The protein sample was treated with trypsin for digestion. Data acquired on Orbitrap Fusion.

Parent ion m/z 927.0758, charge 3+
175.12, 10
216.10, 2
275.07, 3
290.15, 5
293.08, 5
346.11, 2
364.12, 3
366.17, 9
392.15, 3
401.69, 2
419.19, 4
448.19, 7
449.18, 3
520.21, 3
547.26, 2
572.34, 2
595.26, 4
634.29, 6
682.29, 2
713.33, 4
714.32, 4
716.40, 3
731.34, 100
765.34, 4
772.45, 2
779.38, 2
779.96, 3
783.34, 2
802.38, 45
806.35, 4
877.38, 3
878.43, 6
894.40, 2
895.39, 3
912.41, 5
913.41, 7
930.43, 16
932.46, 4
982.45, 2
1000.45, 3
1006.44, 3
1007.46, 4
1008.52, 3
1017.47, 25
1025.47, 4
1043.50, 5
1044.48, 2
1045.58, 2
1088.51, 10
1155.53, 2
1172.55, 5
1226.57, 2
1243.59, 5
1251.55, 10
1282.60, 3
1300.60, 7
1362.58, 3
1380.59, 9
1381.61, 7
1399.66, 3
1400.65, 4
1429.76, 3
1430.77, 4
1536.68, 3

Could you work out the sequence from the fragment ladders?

Neutral precursor mass: 2778.206 Da, from m/z 927.0758 at charge 3+.

y series, C-terminal end first, starting from the mass of water plus a proton (19.018):
y1 175.12: +156.10 = R
y2 290.15: +115.03 = D
y3 419.19: +129.04 = E
y4 547.26: +128.07 = Q
y5 634.29: +87.03 = S
y6 731.34: +97.05 = P
y7 802.38: +71.04 = A
y8 930.43: +128.05 = Q
y9 1017.47: +87.04 = S
y10 1088.51: +71.04 = A
y11 1251.55: +163.04 = M(+31.99)
y12 1380.59: +129.04 = E
y(n) 1536.68: +156.09 = a mass that would fit R, or G + V
What is left from the last y ion to MH+: 1242.53 = an unassigned stretch

From the N-terminus, the b series, with one proton (1.007) as its origin:
b(n) 448.19: +447.18 = an unassigned stretch
b(n) 595.26: +147.07 = F
b(n) 682.29: +87.03 = S
b(n) 783.34: +101.05 = T
b(n) 1043.50: +260.16 = a mass that would fit F + L/I
b(n) 1172.55: +129.05 = E
b(n) 1243.59: +71.04 = A
b(n) 1300.60: +57.01 = G
b(n) 1399.66: +99.06 = V

Putting the steps together: {447.18}FST{260.16}EAGVEM[+31.9898]ASQAPSQEDR. This is not a full sequence.

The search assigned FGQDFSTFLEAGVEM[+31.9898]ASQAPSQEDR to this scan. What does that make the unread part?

Gap 447.18 -> FGQD (447.175)
Gap 260.16 -> FL (260.152)
Calculated mass 2778.208 Da; observed 2778.206 Da.

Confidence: probable
Peak labels:
175.12 → y1
216.10 → SQ internal
275.07 → EM[+31.9898]-18 internal
290.15 → y2
293.08 → EM[+31.9898] internal
346.11 → EM[+31.9898]A-18 internal
364.12 → EM[+31.9898]A internal
366.17 → y6(2+)
392.15 → VEM[+31.9898] internal
401.69 → y7(2+)
419.19 → y3
448.19 → b4
449.18 → GVEM[+31.9898] internal
547.26 → y4
595.26 → b5
634.29 → y5
682.29 → b6
713.33 → y6-18
714.32 → y6-17
731.34 → y6
783.34 → b7
802.38 → y7
913.41 → y8-17
930.43 → y8
1000.45 → y9-17
1017.47 → y9
1043.50 → b9
1088.51 → y10
1172.55 → b10
1243.59 → b11
1251.55 → y11
1300.60 → b12
1362.58 → y12-18
1380.59 → y12
1399.66 → b13
1400.65 → b13 13C
1536.68 → y14